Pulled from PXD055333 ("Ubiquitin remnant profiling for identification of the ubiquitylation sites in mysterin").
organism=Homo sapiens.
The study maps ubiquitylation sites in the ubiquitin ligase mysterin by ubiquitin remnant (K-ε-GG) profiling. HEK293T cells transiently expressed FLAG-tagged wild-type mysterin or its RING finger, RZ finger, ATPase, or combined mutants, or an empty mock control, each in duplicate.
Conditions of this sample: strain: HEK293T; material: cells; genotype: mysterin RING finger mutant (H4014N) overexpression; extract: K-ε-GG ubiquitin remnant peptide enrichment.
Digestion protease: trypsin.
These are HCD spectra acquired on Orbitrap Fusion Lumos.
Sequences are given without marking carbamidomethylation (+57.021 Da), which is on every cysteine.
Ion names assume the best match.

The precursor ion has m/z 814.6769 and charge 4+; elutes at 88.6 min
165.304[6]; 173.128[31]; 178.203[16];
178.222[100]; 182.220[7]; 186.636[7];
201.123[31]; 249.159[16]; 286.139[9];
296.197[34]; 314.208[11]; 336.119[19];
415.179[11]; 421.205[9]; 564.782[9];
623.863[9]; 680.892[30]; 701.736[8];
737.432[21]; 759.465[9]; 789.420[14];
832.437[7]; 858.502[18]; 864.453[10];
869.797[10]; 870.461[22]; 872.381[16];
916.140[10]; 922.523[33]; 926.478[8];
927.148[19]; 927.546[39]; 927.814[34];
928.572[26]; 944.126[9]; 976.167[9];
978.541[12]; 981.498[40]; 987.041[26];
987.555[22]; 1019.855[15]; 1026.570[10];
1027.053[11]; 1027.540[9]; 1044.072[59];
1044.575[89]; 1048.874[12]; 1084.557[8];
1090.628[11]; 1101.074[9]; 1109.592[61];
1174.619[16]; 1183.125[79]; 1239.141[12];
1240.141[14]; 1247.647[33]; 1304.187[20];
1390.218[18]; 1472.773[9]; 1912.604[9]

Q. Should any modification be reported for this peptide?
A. Yes. The peptide carries the following: a diglycine remnant of ubiquitin on K14.

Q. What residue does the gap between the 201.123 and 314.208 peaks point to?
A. Gap 113.085: leucine or isoleucine (L/I), residue mass 113.084.

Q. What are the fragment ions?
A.
* 1044.575 = y17^2 iso1
* 1183.125 = y19^2
* 1109.592 = y18^2
* 1044.072 = y17^2
* 981.498 = y24^3
* 296.197 = b3-H2O
* 1247.647 = y20^2
* 922.523 = y15^2
* 201.123 = b2
* 173.128 = a2
* 680.892 = y12^2
* 987.041 = y16^2
* 737.432 = y13^2
* 1304.187 = y21^2
* 336.119 = int YGD
* 927.148 = y23^3
* 858.502 = y14^2
* 1390.218 = y23^2
* 1174.619 = y19-NH3^2
* 978.541 = y16-NH3^2
* 1239.141 = y20-NH3^2
* 314.208 = b3
* 1090.628 = y10
* 415.179 = int GDLE
* 869.797 = y21^3
* 759.465 = y7
* 1101.074 = y18-NH3^2
* 286.139 = int GDL
* 623.863 = y11^2
* 421.205 = int SIYG

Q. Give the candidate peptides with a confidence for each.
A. LSIYGDLEFMNEQK(gg)LNRYPASSLVVVR
Reliability: 0.99

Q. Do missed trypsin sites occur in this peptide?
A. Missed cleavage count: 1; located after R17.

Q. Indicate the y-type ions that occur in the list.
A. y7, y10, y11, y12, y13, y14, y15, y16, y17, y18, y19, y20, y21, y23 and y24.